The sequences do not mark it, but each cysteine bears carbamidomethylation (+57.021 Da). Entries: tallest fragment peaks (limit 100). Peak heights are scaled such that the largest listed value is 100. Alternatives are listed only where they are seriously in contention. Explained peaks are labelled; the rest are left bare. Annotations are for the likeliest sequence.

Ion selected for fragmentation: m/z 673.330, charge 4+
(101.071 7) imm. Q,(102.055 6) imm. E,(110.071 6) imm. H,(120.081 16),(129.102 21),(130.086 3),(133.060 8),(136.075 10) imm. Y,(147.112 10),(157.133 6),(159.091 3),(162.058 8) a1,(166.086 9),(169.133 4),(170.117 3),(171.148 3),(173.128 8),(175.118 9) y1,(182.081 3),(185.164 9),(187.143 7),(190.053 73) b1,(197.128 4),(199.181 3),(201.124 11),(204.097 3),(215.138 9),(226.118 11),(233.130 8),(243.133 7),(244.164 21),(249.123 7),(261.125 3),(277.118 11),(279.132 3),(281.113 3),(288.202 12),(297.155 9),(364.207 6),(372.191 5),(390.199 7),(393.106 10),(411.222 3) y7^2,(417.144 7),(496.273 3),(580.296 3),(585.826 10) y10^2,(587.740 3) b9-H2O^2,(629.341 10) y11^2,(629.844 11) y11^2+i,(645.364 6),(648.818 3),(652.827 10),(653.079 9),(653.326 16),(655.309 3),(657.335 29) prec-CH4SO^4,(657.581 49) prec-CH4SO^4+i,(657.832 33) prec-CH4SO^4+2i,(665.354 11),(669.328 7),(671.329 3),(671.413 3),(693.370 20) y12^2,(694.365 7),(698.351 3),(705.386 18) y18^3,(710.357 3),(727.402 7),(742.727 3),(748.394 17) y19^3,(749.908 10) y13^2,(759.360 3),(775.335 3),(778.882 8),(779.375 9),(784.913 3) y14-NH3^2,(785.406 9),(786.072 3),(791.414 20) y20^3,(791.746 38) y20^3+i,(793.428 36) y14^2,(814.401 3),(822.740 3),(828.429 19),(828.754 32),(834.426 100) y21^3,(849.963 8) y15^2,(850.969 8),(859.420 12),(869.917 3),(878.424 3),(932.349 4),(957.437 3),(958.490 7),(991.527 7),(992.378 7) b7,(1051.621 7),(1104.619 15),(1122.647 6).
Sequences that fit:
- [Acetyl]-M[Oxidation]EEECRVLSIQSHVIRGYVGNR, probability 0.99
Mods: acetylation on the N-terminus and oxidation on M1 | Theoretical neutral mass: 2689.3065 Da | Matched intensity: 50% | Bonds covered: 12 of 21 | Protein: Pyridoxal kinase (PDXK, O00764) | Stretches of unproven order: C5-V7, H13-I15, R16-N21

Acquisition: The sample originates from Homo sapiens. Kinase enrichment with multidrug inhibitor beads (MIB), tryptic digestion, LC-MS/MS on a 2 m monolithic silica-C18 column with a Q Exactive, data-dependent acquisition. Proteins were subjected to digestion with trypsin. Precursor fragmentation: HCD.